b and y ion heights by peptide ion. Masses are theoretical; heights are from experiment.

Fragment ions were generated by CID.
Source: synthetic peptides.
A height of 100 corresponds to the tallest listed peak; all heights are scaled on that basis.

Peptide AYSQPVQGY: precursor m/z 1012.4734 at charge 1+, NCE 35
322.140 1 b3
367.161 5 y3
450.198 2 b4
466.230 1 y4
547.251 1 b5
563.282 100 y5
646.320 13 b6
691.341 7 y6
774.378 34 b7
778.373 10 y7
831.400 17 b8
941.436 1 y8

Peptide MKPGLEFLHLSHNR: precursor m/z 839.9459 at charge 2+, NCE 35
260.143 1 b2
289.162 1 y2
357.195 1 b3
414.217 1 b4
426.221 2 y3
438.744 1 y7^2
458.752 1 b8^2
512.278 1 y8^2
513.253 7 y4
527.281 1 b9^2
527.301 1 b5
576.799 1 y9^2
626.337 5 y5
627.339 2 b11^2
633.341 1 y10^2
656.344 1 b6
661.852 1 y11^2
695.869 1 b12^2
710.378 100 y12^2
752.890 1 b13^2
763.396 9 y6
774.426 3 y13^2
803.412 1 b7
876.480 3 y7
916.496 2 b8
1023.548 6 y8
1053.555 2 b9
1152.591 4 y9
1166.639 3 b10
1253.671 1 b11
1265.675 1 y10
1322.696 1 y11
1390.730 1 b12
1419.749 4 y12
1504.773 1 b13
1547.844 1 y13

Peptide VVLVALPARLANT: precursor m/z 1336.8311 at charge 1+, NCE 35
411.297 1 b4
482.334 6 b5
574.331 4 y5
595.418 11 b6
645.368 2 y6
692.471 1 b7
742.421 12 y7
763.508 1 b8
855.505 9 y8
919.609 27 b9
926.542 9 y9
1025.610 6 y10
1032.693 6 b10
1103.730 11 b11
1138.694 3 y11
1217.773 100 b12
1237.763 3 y12

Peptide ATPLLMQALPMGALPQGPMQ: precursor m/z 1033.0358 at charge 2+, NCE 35
375.170 1 y3
383.229 1 b4
432.191 3 y4
496.313 1 b5
560.250 1 y5
627.353 2 b6
657.302 37 y6
755.412 2 b7
770.387 13 y7
826.449 7 b8
841.424 1 y8
898.445 5 y9
939.533 57 b9
1036.586 1 b10
1126.538 100 y11
1167.626 3 b11
1224.648 1 b12
1239.622 8 y12
1295.685 10 b13
1310.660 3 y13
1408.769 28 b14
1438.718 3 y14
1505.822 1 b15
1569.759 2 y15
1633.880 2 b16
1682.843 1 y16
1690.902 1 b17
1787.955 1 b18
1795.927 1 y17
1892.979 1 y18
1918.995 1 b19

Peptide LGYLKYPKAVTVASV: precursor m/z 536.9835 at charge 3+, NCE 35
171.113 1 b2
205.118 17 y2
276.155 3 y3
334.176 3 b3
369.713 1 b6^2
375.224 1 y4
418.239 1 b7^2
436.266 1 y9^2
447.260 4 b4
476.271 2 y5
482.287 3 b8^2
517.798 2 y10^2
517.805 2 b9^2
567.340 6 b10^2
575.340 3 y6
575.355 3 b5
581.845 1 y11^2
617.863 8 b11^2
638.387 1 y12^2
646.377 1 y7
667.398 33 b12^2
702.916 96 b13^2
719.919 5 y13^2
738.419 46 b6
746.432 100 b14^2
774.472 1 y8
835.471 1 b7
871.525 1 y9
963.566 1 b8
1034.588 1 y10
1034.603 1 b9
1133.672 1 b10
1234.719 1 b11
1333.788 1 b12

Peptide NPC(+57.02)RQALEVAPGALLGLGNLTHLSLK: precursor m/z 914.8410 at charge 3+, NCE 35
260.197 1 y2
299.190 1 y5^2
347.229 3 y3
364.169 2 b6^2
372.134 2 b3
420.711 2 b7^2
460.313 9 y4
463.277 2 y8^2
485.232 14 b8^2
528.235 6 b4
534.766 12 b9^2
548.330 6 y10^2
570.285 18 b10^2
597.372 12 y5
618.811 5 b11^2
633.382 15 y12^2
647.322 11 b12^2
656.293 10 b5
682.841 37 b13^2
689.924 16 y13^2
698.420 15 y6
725.443 13 y14^2
727.330 14 b6
739.383 27 b14^2
753.954 6 y15^2
795.925 45 b15^2
802.480 83 y16^2
811.504 12 y7
824.435 36 b16^2
837.999 22 y17^2
840.414 19 b7
880.977 17 b17^2
887.533 12 y18^2
925.547 12 y8
966.510 7 b19^2
969.457 15 b8
982.568 64 y9
1008.596 3 y20^2
1023.052 12 b20^2
1068.526 26 b9
1073.576 11 b21^2
1095.652 30 y10
1108.144 5 y22^2
1139.563 96 b10
1142.105 26 b22^2
1152.674 100 y11
1198.647 42 b23^2
1236.615 6 b11
1242.163 19 b24^2
1265.758 37 y12
1293.637 5 b12
1298.705 30 b25^2
1314.736 2 y25^2
1364.674 6 b13
1378.842 8 y13
1449.879 5 y14
1477.758 5 b14
1506.900 4 y15
1590.842 5 b15
1603.953 13 y16
1647.864 3 b16
1674.990 2 y17
1760.948 2 b17

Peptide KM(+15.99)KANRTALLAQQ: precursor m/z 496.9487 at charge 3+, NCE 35
147.076 10 y1
238.138 1 b4^2
275.135 4 y2
276.138 1 b2
295.160 1 b5^2
346.172 3 y3
373.211 1 b6^2
423.734 1 b7^2
450.767 1 y8^2
459.253 4 b8^2
459.256 4 y4
475.270 1 b4
507.788 1 y9^2
543.307 1 y10^2
589.313 1 b5
607.354 1 y11^2
607.856 53 b11^2
643.377 1 y6
671.885 100 b12^2
680.872 8 y12^2
744.425 1 y7
745.414 1 b6
846.461 1 b7
900.526 1 y8
917.499 1 b8
1014.569 1 y9
1030.583 1 b9
1085.606 1 y10
1143.667 1 b10
1213.701 1 y11
1214.704 1 b11

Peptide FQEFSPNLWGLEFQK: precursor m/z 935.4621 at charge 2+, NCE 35
275.171 1 y2
276.134 6 b2
405.177 14 b3
422.240 9 y3
454.237 1 y7^2
551.282 16 y4
552.245 13 b4
616.327 3 y10^2
639.277 13 b5
659.843 1 y11^2
664.366 5 y5
721.388 55 y6
733.377 1 y12^2
736.330 1 b6
797.899 7 y13^2
850.373 2 b7
861.928 4 y14^2
907.467 42 y7
963.457 9 b8
1020.551 7 y8
1134.594 6 y9
1149.536 18 b9
1206.558 2 b10
1231.647 100 y10
1318.679 55 y11
1319.642 48 b11
1448.684 9 b12
1465.747 23 y12
1594.790 20 y13
1595.753 22 b13
1722.849 1 y14
1723.812 4 b14

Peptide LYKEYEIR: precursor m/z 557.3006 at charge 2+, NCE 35
175.119 4 y1
267.650 1 b4^2
277.155 7 b2
288.203 50 y2
290.658 1 y4^2
349.181 1 b5^2
355.179 1 y5^2
405.250 4 b3
417.246 7 y3
419.227 100 y6^2
470.245 1 b7^2
500.759 44 y7^2
534.292 22 b4
580.309 47 y4
697.356 3 b5
709.352 92 y5
826.398 31 b6
837.446 64 y6
939.482 4 b7
1000.510 4 y7

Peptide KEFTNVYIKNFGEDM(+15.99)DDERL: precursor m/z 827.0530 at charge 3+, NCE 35
258.145 2 b2
288.203 8 y2
324.153 1 y5^2
360.190 1 b6^2
405.213 3 b3
417.246 67 y3
441.721 1 b7^2
455.185 1 y7^2
506.261 3 b4
532.273 17 y4
548.217 2 y9^2
562.311 2 b9^2
619.332 9 b10^2
620.304 5 b5
621.751 6 y10^2
647.299 7 y5
678.772 11 y11^2
692.867 12 b11^2
719.372 24 b6
721.377 6 b12^2
742.820 21 y12^2
785.899 11 b13^2
794.335 31 y6
799.362 7 y13^2
843.412 23 b14^2
880.893 29 y14^2
882.436 23 b7
909.362 21 y7
916.930 2 b15^2
930.428 13 y15^2
974.443 18 b16^2
987.449 12 y16^2
995.520 34 b8
1031.957 100 b17^2
1037.973 26 y17^2
1038.404 26 y8
1095.426 38 y9
1096.478 23 b18^2
1111.507 65 y18^2
1123.615 13 b9
1176.028 76 y19^2
1237.658 3 b10
1242.494 20 y10
1356.537 20 y11
1384.726 1 b11
1441.747 1 b12
1484.632 3 y12
1570.790 1 b13
1597.716 1 y13
1760.780 1 y14
1859.848 1 y15